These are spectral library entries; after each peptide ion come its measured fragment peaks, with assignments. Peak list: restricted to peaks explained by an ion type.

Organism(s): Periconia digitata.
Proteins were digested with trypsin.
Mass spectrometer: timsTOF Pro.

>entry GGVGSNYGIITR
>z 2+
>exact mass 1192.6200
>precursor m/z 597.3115
mz=276.163 I=5 id=y2+
mz=389.246 I=27 id=y3+
mz=455.186 I=4 id=b6-NH3+
mz=502.326 I=8 id=y4+
mz=559.351 I=64 id=y5+
mz=607.282 I=3 id=a7+
mz=617.265 I=4 id=b7-H2O+
mz=618.242 I=7 id=b7-NH3+
mz=635.274 I=7 id=b7+
mz=692.296 I=3 id=b8+
mz=722.412 I=60 id=y6+
mz=805.375 I=12 id=b9+
mz=836.456 I=55 id=y7+
mz=923.486 I=54 id=y8+
mz=962.504 I=17 id=y9-H2O+
mz=980.513 I=100 id=y9+
mz=1079.583 I=9 id=y10+
mz=1193.619 I=21 id=precursor+
$$$$
Conf.: secure